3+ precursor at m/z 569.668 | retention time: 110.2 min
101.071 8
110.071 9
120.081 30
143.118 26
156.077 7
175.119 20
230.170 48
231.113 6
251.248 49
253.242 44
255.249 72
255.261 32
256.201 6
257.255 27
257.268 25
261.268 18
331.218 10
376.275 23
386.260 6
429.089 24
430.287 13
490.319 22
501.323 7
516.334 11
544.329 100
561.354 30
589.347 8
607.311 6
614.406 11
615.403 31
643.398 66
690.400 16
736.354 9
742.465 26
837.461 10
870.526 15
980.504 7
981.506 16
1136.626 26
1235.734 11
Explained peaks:
y1	376.275
y2	490.319
y3	561.354
y4	690.400
y5	837.461
b1	331.218
b2	430.287
b3	544.329
b4	643.398
b5	742.465
b6	870.526
a3	516.334
a4	615.403
immonium Q	101.071
immonium F	120.081
tag ion	230.170
Proposed peptide: [+229.1629]-TVNVVQFEANK[+229.1629], probability 0.99
Bond coverage: 10 of 10
Taxon: Cyprinodon variegatus
Neutral mass: 1705.982 Da
Stretches of unproven order: none

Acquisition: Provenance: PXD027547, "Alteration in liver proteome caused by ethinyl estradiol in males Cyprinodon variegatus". The sample originates from Cyprinodon variegatus. Sample conditions: run type: fraction series; material: liver; sex: male; TMT mix: 5 ethinyl estradiol 100 ng/L pools and 5 solvent control (DMSO) pools; time: 7 days exposure. The peptides result from digestion with trypsin. The instrument in this experiment was LTQ Orbitrap Elite.